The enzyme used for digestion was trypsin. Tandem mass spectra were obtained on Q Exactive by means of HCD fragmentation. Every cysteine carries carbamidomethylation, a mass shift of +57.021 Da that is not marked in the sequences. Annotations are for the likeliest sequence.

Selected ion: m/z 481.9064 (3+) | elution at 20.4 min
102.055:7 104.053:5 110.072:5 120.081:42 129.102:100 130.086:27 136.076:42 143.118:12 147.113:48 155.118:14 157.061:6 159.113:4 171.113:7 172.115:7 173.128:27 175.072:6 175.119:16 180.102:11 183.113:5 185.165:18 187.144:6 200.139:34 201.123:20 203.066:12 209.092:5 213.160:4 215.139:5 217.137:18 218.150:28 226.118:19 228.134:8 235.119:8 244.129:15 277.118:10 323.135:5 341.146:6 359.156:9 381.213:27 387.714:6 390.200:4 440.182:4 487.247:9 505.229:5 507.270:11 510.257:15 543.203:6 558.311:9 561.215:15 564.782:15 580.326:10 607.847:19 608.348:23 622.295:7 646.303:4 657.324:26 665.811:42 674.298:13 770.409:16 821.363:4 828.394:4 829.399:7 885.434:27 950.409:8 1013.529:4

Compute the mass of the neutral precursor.
1442.697 Da, obtained as 3 × (m/z − 1.00728).

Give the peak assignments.
147.113,y1 +K
218.150,y2 +A
381.213,y3 +Y
510.257,y4 +E
657.324,y5 +F
770.409,y6 +I
885.434,y7 +D
1013.529,y8 +K
507.270,y8++
564.782,y9++ +D
622.295,y10++ +D
665.811,y11++ +S
201.123,b2 +IS
674.298,b6
129.102,y1-H2O
130.086,y1-NH3
200.139,y2-H2O
183.113,b2-H2O
173.128,a2
646.303,a6
175.072,internal-SD-CO
203.066,internal-SD
244.129,internal-DK
277.118,internal-FE
359.156,internal-DDK
390.200,internal-IFE
440.182,internal-FEY
505.229,internal-DIFE
102.055,immonium E
120.081,immonium F
136.076,immonium Y

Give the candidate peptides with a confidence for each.
ISDDKDIFEYAK - 0.99

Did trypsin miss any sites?
The number of missed sites is 1: after K5.

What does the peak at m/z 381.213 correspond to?
m/z 381.213 is identified as y3, representing the last 3 residues (YAK), charge 1+.